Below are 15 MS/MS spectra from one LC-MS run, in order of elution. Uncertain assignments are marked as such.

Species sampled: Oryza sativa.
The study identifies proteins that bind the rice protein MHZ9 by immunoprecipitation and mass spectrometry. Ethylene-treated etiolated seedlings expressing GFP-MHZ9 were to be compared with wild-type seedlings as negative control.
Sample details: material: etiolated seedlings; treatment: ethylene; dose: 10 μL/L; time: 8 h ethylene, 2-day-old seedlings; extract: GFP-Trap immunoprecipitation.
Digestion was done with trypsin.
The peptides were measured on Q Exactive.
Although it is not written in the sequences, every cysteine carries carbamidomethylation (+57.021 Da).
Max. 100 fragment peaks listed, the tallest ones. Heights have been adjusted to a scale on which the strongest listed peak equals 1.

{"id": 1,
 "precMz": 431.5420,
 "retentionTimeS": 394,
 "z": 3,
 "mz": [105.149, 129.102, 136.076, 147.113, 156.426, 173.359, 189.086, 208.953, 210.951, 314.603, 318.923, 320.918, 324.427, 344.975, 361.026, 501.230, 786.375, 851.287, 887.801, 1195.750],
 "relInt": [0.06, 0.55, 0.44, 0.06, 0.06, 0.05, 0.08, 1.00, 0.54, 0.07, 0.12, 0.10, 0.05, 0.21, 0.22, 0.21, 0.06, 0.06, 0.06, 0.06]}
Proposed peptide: no confident match
Observed mass: 1291.604 Da

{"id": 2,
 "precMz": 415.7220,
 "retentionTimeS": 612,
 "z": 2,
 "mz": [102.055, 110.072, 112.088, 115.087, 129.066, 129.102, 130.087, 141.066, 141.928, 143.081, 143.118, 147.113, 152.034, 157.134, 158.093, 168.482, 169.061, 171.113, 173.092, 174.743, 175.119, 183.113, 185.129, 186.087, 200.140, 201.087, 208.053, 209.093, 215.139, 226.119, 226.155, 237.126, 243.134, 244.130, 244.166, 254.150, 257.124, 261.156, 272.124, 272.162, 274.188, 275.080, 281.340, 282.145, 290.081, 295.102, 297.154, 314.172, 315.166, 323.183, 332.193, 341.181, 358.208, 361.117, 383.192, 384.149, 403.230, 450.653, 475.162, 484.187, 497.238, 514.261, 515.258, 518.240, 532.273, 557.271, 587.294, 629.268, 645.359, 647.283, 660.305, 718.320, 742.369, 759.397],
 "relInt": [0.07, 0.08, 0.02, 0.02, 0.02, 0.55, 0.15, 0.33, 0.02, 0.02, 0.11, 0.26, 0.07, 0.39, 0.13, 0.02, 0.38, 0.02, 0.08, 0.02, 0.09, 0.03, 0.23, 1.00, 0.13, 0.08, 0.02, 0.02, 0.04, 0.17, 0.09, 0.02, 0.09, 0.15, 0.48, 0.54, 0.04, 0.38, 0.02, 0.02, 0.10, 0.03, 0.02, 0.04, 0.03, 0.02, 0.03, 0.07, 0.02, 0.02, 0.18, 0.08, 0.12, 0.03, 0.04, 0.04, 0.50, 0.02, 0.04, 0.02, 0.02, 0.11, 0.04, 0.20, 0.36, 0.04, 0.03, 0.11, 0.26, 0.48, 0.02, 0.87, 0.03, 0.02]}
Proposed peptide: ANIEAANK
Match confidence: 0.99
Mods: none | Monoisotopic mass: 829.4294 Da | Mass error: +0.1 ppm | Organism: Oryza sativa | Observed mass: 829.429 Da
Fragment assignments: 147.113 y1; 261.156 y2; 332.193 y3; 403.230 y4; 532.273 y5; 645.359 y6; 323.183 y6++; 759.397 y7; 186.087 b2; 129.102 y1-H2O; 130.087 y1-NH3; 244.130 y2-NH3; 315.166 y3-NH3; 514.261 y5-H2O; 742.369 y7-NH3; 169.061 b2-NH3; 282.145 b3-NH3; 158.093 a2; 257.124 int AAN; 272.124 int EAA; 314.172 int IEA; 102.055 imm. E

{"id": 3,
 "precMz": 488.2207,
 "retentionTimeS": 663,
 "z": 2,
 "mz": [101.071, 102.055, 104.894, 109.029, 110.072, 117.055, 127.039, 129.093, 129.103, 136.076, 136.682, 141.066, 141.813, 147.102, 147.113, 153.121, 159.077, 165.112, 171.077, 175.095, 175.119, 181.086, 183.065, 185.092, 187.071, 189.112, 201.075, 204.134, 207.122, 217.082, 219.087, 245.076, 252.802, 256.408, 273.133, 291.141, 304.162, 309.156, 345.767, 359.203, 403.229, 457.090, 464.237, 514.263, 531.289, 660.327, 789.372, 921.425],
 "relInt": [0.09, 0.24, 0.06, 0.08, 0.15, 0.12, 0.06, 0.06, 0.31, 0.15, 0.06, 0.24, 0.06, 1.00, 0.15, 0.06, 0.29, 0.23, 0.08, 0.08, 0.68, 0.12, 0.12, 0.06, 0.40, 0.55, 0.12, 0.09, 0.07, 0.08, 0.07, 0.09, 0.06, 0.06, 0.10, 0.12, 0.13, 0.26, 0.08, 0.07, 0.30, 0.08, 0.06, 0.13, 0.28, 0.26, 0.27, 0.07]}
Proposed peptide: ADEEQVER
Match confidence: 0.95
Mods: none | Monoisotopic mass: 974.4305 Da | Mass error: -3.7 ppm | Organism: Oryza sativa | Observed mass: 974.427 Da
Fragment assignments: 175.119 y1; 304.162 y2; 403.229 y3; 531.289 y4; 660.327 y5; 789.372 y6; 187.071 b2; 514.263 y4-NH3; 159.077 a2; 101.071 imm. Q; 102.055 imm. E

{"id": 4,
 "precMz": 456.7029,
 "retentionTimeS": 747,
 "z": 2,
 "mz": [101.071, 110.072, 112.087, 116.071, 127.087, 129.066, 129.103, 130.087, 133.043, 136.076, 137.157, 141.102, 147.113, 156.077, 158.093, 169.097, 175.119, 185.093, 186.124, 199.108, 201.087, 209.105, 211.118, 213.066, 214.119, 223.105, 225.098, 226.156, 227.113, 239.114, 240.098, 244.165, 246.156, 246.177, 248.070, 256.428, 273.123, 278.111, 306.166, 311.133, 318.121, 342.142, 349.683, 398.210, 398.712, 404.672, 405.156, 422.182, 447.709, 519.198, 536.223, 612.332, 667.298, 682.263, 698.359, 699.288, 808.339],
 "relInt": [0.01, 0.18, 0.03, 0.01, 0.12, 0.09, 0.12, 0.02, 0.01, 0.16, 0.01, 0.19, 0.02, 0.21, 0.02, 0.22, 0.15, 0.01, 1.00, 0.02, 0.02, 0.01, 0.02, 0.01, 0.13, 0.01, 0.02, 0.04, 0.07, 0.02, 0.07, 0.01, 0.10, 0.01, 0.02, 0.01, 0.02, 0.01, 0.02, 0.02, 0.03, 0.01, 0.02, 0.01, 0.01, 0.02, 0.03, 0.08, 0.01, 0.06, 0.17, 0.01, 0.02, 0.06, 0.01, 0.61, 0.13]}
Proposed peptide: NVYNSCR
Match confidence: 0.75
Observed mass: 911.391 Da
Fragment assignments: 175.119 y1; 422.182 y3; 536.223 y4; 699.288 y5; 214.119 b2; 158.093 y1-NH3; 318.121 y2-NH3; 405.156 y3-NH3; 519.198 y4-NH3; 682.263 y5-NH3; 186.124 a2; 248.070 int SC; 112.087 imm. R-NH3; 133.043 imm. C(cam); 136.076 imm. Y

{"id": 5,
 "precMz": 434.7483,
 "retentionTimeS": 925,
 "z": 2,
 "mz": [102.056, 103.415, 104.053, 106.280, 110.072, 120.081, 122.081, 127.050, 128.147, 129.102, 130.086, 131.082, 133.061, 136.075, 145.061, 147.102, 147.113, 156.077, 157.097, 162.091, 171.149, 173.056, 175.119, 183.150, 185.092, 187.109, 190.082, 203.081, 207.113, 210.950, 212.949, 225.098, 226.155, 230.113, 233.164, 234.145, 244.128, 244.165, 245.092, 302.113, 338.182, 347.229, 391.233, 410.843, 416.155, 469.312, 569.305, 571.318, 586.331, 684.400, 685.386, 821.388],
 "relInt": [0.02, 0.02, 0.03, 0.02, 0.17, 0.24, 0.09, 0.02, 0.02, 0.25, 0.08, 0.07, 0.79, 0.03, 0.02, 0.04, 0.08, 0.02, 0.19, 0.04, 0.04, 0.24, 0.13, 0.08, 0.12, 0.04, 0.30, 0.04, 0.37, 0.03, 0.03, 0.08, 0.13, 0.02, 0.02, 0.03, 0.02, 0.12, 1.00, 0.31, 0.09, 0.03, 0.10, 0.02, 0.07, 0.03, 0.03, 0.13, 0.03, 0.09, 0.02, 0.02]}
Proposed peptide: SPISHISK
Match confidence: 0.90
Mods: none | Monoisotopic mass: 867.4814 Da | Mass error: +0.7 ppm | Organism: Oryza sativa | Observed mass: 867.482 Da
Fragment assignments: 147.113 y1; 234.145 y2; 347.229 y3; 571.318 y5; 684.400 y6; 391.233 y7++; 185.092 b2; 129.102 y1-H2O; 130.086 y1-NH3; 157.097 a2; 110.072 imm. H

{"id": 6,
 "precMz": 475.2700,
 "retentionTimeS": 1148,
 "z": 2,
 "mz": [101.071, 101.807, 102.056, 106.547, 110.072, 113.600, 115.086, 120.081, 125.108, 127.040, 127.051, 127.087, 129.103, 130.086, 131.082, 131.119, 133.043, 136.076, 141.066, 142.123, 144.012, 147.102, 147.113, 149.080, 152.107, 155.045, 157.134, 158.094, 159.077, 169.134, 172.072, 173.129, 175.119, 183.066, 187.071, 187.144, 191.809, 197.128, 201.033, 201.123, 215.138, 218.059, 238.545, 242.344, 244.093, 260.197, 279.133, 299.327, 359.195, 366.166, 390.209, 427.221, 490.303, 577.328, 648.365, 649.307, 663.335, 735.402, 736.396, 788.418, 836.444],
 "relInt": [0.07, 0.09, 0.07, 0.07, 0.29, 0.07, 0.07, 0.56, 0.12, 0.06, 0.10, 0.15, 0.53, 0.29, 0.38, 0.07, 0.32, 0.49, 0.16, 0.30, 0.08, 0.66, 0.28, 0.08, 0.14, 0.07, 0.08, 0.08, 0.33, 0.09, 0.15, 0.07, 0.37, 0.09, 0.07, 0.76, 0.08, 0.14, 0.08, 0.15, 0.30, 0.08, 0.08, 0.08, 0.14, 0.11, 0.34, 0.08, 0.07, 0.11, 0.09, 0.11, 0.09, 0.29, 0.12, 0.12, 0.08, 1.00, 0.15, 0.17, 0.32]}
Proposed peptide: LTSASTTLR
Match confidence: 0.95
Mods: none | Monoisotopic mass: 948.5240 Da | Mass error: +1.5 ppm | Observed mass: 948.525 Da
Fragment assignments: 175.119 y1; 490.303 y4; 577.328 y5; 648.365 y6; 735.402 y7; 836.444 y8; 215.138 b2; 158.094 y1-NH3; 359.195 y7-H2O++; 197.128 b2-H2O; 187.144 a2

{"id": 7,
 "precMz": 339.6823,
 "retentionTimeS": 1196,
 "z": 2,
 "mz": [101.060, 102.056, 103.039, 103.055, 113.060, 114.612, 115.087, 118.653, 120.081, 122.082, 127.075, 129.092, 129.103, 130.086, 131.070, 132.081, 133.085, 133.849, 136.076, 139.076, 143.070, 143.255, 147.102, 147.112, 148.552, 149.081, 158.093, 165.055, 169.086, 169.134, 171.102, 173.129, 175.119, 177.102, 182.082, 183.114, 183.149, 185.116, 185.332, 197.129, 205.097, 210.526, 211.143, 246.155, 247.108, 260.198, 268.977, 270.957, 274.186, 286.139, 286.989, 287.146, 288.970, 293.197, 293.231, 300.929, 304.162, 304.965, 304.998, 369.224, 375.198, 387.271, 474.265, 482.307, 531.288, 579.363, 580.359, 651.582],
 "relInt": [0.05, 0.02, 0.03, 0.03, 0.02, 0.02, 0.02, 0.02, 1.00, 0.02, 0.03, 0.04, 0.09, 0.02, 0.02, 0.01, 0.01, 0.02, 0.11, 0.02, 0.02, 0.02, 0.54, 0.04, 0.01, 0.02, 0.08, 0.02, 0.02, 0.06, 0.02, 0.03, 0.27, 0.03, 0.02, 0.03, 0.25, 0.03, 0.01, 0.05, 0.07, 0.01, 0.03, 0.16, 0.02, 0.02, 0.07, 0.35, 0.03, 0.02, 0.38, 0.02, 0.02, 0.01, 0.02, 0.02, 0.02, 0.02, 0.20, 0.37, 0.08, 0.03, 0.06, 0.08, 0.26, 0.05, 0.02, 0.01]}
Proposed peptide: FGVGNGK
Match confidence: 0.30
Observed mass: 677.350 Da
Fragment assignments: 147.112 y1; 375.198 y4; 474.265 y5; 531.288 y6; 205.097 b2; 304.162 b3; 129.103 y1-H2O; 130.086 y1-NH3; 177.102 a2; 120.081 imm. F

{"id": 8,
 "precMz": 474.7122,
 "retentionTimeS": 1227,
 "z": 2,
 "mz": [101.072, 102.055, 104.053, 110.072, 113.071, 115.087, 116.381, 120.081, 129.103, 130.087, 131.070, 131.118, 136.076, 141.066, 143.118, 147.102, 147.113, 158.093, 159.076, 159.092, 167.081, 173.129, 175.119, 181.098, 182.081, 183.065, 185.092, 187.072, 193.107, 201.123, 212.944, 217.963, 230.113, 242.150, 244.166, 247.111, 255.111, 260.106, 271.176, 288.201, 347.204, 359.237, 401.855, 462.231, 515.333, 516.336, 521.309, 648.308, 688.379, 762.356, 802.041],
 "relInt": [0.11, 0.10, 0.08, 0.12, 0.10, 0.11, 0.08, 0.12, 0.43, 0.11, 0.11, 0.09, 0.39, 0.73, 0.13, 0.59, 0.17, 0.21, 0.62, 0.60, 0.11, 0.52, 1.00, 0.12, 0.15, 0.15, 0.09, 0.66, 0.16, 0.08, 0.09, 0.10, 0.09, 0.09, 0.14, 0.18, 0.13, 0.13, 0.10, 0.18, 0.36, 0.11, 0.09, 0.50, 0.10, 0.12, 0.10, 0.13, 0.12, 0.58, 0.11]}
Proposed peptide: ADGGWDTAR
Match confidence: 0.85
Mods: none | Monoisotopic mass: 947.4097 Da | Mass error: +0.1 ppm | Organism: Oryza sativa | Observed mass: 947.410 Da
Fragment assignments: 175.119 y1; 347.204 y3; 462.231 y4; 648.308 y5; 762.356 y7; 187.072 b2; 158.093 y1-NH3; 159.076 a2; 159.092 imm. W

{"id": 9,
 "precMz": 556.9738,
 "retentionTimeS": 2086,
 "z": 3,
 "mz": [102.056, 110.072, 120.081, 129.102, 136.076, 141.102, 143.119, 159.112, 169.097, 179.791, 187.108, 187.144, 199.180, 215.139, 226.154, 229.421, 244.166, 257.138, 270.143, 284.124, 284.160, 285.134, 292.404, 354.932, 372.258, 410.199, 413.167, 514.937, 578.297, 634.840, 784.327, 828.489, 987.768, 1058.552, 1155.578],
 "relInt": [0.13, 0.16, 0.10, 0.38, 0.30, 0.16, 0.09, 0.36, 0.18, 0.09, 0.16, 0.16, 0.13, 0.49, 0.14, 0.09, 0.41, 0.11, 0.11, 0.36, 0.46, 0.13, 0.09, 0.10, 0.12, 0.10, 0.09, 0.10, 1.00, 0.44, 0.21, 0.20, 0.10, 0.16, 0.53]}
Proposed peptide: VSTLLPADEEEIKPK
Match confidence: 0.90
Mods: none | Monoisotopic mass: 1667.8982 Da | Mass error: +0.8 ppm | Organism: Oryza sativa | Observed mass: 1667.900 Da
Fragment assignments: 244.166 y2; 372.258 y3; 578.297 y10++; 634.840 y11++; 187.108 b2; 129.102 y1-H2O; 226.154 y2-H2O; 169.097 b2-H2O; 270.143 b3-H2O; 159.112 a2; 187.144 int TL-CO; 215.139 int TL; 284.124 int PAD; 413.167 int PADE; 102.056 imm. E

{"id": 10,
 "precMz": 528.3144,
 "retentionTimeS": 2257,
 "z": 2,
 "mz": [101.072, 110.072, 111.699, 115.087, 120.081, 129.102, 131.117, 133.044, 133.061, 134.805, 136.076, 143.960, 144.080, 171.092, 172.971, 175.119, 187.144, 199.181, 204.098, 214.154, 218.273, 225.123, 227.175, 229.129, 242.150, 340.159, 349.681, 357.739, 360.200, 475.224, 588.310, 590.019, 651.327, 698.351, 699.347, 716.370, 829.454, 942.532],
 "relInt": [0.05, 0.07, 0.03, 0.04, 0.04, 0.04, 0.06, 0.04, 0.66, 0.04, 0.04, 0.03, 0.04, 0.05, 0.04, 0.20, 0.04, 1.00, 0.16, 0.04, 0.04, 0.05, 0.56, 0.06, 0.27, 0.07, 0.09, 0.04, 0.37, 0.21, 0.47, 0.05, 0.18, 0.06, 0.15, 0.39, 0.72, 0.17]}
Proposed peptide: ILLQLQDGR
Match confidence: 0.95
Mods: none | Monoisotopic mass: 1054.6135 Da | Mass error: +0.7 ppm | Observed mass: 1054.614 Da
Fragment assignments: 175.119 y1; 475.224 y4; 588.310 y5; 716.370 y6; 829.454 y7; 942.532 y8; 227.175 b2; 698.351 y6-H2O; 699.347 y6-NH3; 349.681 y6-H2O++; 199.181 a2; 214.154 int LQ-CO; 242.150 int LQ; 101.072 imm. Q

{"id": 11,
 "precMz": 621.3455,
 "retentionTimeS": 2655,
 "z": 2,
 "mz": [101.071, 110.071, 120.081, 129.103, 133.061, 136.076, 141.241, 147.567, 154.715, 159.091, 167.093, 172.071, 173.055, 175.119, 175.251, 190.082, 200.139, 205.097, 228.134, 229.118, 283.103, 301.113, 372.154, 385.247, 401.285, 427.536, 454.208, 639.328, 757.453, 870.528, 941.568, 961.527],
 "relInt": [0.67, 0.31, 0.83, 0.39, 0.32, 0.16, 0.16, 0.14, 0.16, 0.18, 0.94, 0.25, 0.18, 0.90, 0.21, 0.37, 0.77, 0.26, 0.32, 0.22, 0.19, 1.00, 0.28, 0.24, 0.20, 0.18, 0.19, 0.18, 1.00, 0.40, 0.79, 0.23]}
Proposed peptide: DGQALQVELLR
Match confidence: 0.95
Mods: none | Monoisotopic mass: 1240.6776 Da | Mass error: -0.9 ppm | Observed mass: 1240.676 Da
Fragment assignments: 175.119 y1; 401.285 y3; 757.453 y6; 870.528 y7; 941.568 y8; 173.055 b2; 301.113 b3; 372.154 b4; 283.103 b3-H2O; 101.071 imm. Q

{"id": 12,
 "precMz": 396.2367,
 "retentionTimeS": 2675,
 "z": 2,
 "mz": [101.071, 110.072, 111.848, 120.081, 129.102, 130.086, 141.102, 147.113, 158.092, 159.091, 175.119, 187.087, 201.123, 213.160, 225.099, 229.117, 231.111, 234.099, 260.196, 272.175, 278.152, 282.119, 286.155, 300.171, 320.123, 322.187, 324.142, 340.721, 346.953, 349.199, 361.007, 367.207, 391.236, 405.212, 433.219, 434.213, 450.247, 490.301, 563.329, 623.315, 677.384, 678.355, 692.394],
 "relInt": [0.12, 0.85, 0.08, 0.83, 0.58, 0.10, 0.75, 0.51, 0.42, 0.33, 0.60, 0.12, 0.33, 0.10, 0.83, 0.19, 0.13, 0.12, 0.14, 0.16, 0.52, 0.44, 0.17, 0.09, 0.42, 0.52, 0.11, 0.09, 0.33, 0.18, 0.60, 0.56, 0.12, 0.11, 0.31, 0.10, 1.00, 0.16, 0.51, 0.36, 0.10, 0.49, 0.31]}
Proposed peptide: unidentified
Observed mass: 790.459 Da

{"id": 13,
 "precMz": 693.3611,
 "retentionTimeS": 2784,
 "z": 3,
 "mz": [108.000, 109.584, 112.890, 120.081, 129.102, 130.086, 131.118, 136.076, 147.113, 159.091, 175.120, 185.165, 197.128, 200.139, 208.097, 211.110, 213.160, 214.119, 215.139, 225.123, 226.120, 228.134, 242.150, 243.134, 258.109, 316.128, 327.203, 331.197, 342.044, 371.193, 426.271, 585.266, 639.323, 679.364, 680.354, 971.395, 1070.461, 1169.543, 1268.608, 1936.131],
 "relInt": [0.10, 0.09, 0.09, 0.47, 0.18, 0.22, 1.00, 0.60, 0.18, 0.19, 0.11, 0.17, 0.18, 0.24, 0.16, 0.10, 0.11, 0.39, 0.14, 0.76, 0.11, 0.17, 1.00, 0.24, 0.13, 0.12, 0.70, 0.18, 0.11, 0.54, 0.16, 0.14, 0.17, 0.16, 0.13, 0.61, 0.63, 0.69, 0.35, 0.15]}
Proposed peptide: LQELVNLVVVCGDHGNPSK
Match confidence: 0.99
Mods: only the fixed ones | Monoisotopic mass: 2077.0626 Da | Mass error: -0.6 ppm | Observed mass: 2077.061 Da
Fragment assignments: 147.113 y1; 331.197 y3; 639.323 y6; 971.395 y9; 1070.461 y10; 1169.543 y11; 585.266 y11++; 1268.608 y12; 242.150 b2; 371.193 b3; 129.102 y1-H2O; 130.086 y1-NH3; 214.119 y4-H2O++; 225.123 b2-NH3; 680.354 b6-NH3; 185.165 int LV-CO; 200.139 int NL-CO; 213.160 int LV; 215.139 int EL-CO; 228.134 int NL; 243.134 int EL; 258.109 int QE; 327.203 int LVN; 426.271 int VNLV

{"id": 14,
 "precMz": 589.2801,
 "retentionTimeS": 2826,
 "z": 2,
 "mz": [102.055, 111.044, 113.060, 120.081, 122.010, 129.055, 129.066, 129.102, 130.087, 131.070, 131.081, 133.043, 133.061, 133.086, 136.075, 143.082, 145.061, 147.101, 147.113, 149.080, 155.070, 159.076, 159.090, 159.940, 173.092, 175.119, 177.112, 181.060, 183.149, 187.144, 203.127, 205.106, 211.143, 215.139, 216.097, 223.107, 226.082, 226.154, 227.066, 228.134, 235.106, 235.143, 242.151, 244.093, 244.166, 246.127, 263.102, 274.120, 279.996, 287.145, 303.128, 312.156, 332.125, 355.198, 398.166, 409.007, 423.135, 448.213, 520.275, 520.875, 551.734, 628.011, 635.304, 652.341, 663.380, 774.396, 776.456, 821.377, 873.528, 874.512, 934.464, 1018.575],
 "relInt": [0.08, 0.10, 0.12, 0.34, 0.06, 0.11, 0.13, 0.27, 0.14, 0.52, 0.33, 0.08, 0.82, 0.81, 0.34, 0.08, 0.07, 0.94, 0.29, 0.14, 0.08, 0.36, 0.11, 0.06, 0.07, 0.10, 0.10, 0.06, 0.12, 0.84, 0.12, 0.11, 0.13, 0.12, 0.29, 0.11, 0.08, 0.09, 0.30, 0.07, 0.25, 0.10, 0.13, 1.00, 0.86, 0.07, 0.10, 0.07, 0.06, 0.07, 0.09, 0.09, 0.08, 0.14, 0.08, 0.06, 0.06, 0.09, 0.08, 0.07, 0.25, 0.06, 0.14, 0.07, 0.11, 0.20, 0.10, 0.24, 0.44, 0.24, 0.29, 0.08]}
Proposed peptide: DQLWDFEPK
Match confidence: 0.98
Mods: none | Monoisotopic mass: 1176.5451 Da | Mass error: +0.4 ppm | Organism: Oryza sativa | Observed mass: 1176.546 Da
Fragment assignments: 147.113 y1; 244.166 y2; 520.275 y4; 635.304 y5; 821.377 y6; 934.464 y7; 244.093 b2; 129.102 y1-H2O; 130.087 y1-NH3; 226.154 y2-H2O; 355.198 y3-H2O; 226.082 b2-H2O; 227.066 b2-NH3; 216.097 a2; 102.055 imm. E; 120.081 imm. F; 159.090 imm. W

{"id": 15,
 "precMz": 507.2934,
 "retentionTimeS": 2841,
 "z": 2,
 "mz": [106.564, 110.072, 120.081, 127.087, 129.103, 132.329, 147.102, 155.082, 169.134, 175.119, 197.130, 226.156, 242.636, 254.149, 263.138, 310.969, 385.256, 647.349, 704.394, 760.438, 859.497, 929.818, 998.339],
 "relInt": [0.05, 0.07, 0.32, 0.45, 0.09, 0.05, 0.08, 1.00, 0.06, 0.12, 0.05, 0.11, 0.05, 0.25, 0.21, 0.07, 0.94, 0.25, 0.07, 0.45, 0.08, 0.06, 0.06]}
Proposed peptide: GPVIFDPLR
Match confidence: 0.85
Mods: none | Monoisotopic mass: 1012.5706 Da | Mass error: +1.7 ppm | Organism: Oryza sativa | Observed mass: 1012.572 Da
Fragment assignments: 175.119 y1; 385.256 y3; 647.349 y5; 760.438 y6; 859.497 y7; 155.082 b2; 254.149 b3; 127.087 a2; 226.156 a3; 169.134 int PV-CO; 197.130 int PV; 120.081 imm. F